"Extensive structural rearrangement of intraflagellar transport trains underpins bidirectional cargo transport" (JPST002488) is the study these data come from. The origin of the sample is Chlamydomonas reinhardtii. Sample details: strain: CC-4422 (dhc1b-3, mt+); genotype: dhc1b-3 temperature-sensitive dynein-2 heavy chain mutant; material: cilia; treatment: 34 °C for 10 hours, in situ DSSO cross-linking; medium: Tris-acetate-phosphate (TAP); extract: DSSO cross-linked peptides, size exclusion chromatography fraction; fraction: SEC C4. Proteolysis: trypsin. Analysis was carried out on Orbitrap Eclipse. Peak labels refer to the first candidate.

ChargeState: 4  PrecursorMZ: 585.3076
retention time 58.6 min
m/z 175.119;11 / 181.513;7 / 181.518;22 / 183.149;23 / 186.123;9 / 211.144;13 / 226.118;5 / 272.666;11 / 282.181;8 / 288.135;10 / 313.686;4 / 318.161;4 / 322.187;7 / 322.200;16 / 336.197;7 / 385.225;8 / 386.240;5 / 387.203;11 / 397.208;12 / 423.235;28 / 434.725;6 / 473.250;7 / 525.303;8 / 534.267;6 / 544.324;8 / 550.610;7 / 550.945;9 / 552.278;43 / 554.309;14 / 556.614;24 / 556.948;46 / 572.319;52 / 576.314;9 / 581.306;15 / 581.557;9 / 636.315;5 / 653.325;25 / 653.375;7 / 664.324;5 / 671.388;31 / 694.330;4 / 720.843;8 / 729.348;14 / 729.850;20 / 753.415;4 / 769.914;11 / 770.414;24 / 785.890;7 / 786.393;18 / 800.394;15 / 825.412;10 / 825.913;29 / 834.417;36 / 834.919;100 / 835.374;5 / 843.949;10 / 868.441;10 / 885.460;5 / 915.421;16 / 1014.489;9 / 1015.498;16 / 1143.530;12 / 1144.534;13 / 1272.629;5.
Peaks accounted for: {"y1": 175.119, "y2": 322.187, "y3": 423.235, "y4": 552.278, "y5": 653.325, "y6": 800.394, "y7": 915.421, "y8": 1014.489, "y9": 1143.530, "y10++": 636.315, "y12++": 729.348, "y13++": 785.890, "y14++": 834.417, "y14+++": 556.614, "b2": 186.123, "b4": 473.250, "b5": 572.319, "b6": 671.388, "b6++": 336.197, "b14++": 769.914, "y4-H2O": 534.267, "y5-H2O++": 318.161, "y14-H2O++": 825.412, "b5-H2O": 554.309, "b6-H2O": 653.375, "b16-NH3++": 885.460, "a5": 544.324, "internal-PL-CO": 183.149, "internal-PL": 211.144, "internal-PLA": 282.181, "internal-TW": 288.135, "internal-WVV": 385.225, "internal-TWV": 387.203, "internal-PLAD": 397.208, "internal-PLADK": 525.303, "y14+++ iso1": 556.948, "y12++ iso1": 729.850, "y9 iso1": 1144.534}
Call: GKTWVVPLADKEVDFTETFR
Probability correct: 99%
Alternative assignments: -
Mods: none; Calculated mass: 2337.2005 Da; Backbone bonds with an ion: 16 of 19; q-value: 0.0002; Stretches of unproven order: G1-K2, T3-W4, A9-D10